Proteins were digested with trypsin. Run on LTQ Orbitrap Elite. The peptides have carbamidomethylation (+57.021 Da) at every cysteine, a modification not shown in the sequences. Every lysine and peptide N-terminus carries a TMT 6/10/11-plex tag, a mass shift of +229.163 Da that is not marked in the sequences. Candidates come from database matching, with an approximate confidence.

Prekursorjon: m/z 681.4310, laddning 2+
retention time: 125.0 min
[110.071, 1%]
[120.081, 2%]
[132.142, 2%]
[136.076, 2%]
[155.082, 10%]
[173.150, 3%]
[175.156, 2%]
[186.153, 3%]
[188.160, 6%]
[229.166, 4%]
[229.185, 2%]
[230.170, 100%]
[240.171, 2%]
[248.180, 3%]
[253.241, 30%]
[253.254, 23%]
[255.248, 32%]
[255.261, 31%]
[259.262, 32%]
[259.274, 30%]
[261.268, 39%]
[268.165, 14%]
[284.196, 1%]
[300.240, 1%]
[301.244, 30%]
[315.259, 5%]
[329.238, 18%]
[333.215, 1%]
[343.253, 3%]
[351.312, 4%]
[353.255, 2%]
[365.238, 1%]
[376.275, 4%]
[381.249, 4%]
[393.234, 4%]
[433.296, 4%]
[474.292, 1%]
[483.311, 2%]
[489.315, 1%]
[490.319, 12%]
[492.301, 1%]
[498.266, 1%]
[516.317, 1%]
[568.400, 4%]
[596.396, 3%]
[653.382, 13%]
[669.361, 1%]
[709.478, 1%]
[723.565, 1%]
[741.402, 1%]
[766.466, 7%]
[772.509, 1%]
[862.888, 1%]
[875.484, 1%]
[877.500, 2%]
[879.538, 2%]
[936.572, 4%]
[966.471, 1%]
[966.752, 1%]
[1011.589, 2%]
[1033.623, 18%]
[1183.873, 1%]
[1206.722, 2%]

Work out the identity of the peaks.
136.076 (immonium Y) | 230.170 (cleaved tag) | 268.165 (int(PGL)) | 284.196 (int(GLL)) | 301.244 (a1) | 329.238 (b1) | 376.275 (y1) | 381.249 (int(PGLL)) | 433.296 (y2) | 483.311 (b3) | 490.319 (y3) | 568.400 (a4) | 596.396 (b4) | 653.382 (y4) | 709.478 (b5) | 766.466 (y5) | 936.572 (y7) | 1033.623 (y8)

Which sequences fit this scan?
VPGLLYGGK
Confidence: 99%

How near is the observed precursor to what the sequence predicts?
The theoretical value, m/z 681.4315, yields a relative error of -0.7 ppm.

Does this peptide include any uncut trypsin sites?
No missed sites.

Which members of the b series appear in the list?
b1, b3, b4 and b5.